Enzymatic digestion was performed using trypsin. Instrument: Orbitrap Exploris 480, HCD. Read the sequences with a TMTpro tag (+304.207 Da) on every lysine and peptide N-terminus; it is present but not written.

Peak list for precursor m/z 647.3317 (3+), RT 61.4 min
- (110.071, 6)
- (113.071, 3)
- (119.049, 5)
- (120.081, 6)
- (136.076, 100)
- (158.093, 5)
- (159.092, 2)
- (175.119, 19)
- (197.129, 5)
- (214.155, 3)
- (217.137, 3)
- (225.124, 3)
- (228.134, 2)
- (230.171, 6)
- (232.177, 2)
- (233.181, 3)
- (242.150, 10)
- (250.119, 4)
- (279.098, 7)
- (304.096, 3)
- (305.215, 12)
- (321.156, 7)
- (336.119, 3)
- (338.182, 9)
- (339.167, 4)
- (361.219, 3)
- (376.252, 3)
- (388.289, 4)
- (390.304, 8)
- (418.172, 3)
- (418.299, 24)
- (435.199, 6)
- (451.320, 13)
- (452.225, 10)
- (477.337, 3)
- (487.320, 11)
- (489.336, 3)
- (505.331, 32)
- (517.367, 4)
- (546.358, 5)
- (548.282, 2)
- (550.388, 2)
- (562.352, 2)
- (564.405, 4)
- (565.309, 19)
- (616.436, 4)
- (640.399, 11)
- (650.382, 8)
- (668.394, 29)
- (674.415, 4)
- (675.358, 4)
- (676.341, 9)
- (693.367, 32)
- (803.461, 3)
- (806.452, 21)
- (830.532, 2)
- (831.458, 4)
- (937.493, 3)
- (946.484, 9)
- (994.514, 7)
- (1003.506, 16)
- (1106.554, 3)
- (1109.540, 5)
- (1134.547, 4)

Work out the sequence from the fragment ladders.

The precursor sits at m/z 647.3317 with charge 3+, so the neutral mass is 1938.973 Da.

Beginning at water plus a proton (19.018), read the y ions from the C-terminus:
y1 175.119: +156.101 = R
y2 338.182: +163.063 = Y
y3 452.225: +114.043 = N
y4 565.309: +113.084 = L/I
y5 693.367: +128.058 = Q
y6 806.452: +113.085 = L/I
y7 937.493: +131.041 = M
y8 994.514: +57.021 = G
y9 1109.540: +115.026 = D
Final y -> MH+: 830.44 = a gap that this step does not resolve

b series, read from the N-terminus, beginning at a proton (1.007):
b1 418.299: +417.292 = L/I with the terminal +304.21
b2 505.331: +87.032 = S
b3 668.394: +163.063 = Y
b4 831.458: +163.064 = Y
b5 946.484: +115.026 = D
b6 1003.506: +57.022 = G
b7 1134.547: +131.041 = M

The matching sequence is LSYYDGMIQLNYR, which has a calculated mass of 1938.983 Da. The masses do not tell L from I, so that choice is not read from the ladders.

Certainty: firm, 99%
Fragment ions:
136.076	immonium Y
158.093	y1-NH3
175.119	y1
214.155	internal IQ-CO
228.134	internal LN
242.150	internal IQ
279.098	internal YD
304.096	internal DGM
305.215	whole tag
321.156	y2-NH3
336.119	internal YDG
338.182	y2
390.304	a1
418.299	b1
435.199	y3-NH3
452.225	y3
477.337	a2
487.320	b2-H2O
505.331	b2
548.282	y4-NH3
565.309	y4
640.399	a3
650.382	b3-H2O
668.394	b3
676.341	y5-NH3
693.367	y5
803.461	a4
806.452	y6
831.458	b4
937.493	y7
946.484	b5
994.514	y8
1003.506	b6
1106.554	a7
1109.540	y9
1134.547	b7